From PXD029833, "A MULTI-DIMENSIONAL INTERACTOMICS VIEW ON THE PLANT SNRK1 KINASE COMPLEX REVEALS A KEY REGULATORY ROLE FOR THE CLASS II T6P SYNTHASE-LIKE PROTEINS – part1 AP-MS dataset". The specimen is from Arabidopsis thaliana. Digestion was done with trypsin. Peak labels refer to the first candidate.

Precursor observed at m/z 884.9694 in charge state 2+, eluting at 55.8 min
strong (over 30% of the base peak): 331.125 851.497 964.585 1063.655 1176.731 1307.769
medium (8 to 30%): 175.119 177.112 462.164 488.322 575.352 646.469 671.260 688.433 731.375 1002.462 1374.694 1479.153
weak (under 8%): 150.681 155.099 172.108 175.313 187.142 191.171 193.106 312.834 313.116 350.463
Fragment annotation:
* 175.119 = y1 +R
* 488.322 = y4 +SLI
* 575.352 = y5 +S
* 688.433 = y6 +L
* 851.497 = y7 +Y
* 964.585 = y8 +I
* 1063.655 = y9 +V
* 1176.731 = y10 +L
* 1307.769 = y11 +M
* 331.125 = b3 +TND
* 462.164 = b4 +M
* 313.116 = b3-18
Likeliest peptide: TNDMMLVIYLSSLIR [99%]
Molecular formula: C78H133N19O23S2
Monoisotopic mass: 1767.9263 Da
Measured neutral mass: 1767.924 Da
Residues whose order the peaks leave open: T1-D3, S12-I14